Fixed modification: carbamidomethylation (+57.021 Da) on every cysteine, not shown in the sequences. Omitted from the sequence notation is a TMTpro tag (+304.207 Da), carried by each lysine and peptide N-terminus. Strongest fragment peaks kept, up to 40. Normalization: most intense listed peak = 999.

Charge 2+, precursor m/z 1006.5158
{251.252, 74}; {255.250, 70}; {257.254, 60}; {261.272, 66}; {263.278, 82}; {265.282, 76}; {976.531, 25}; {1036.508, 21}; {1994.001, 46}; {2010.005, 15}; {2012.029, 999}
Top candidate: ETLNVDPSSLSDQFR (60%)
Observed mass: 2011.017 Da
Annotated peaks: 976.531 is b6 | 1036.508 is y9 | 2012.029 is precursor

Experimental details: In terms of species, the sample is from Cricetulus griseus. Sample details: run type: fraction series; strain: CHO-K1 GS; material: cells; extract: tryptic peptides, high pH reversed-phase fraction; fraction: fraction 2. Enzymatic digestion was performed using trypsin. For these measurements the instrument was timsTOF Pro.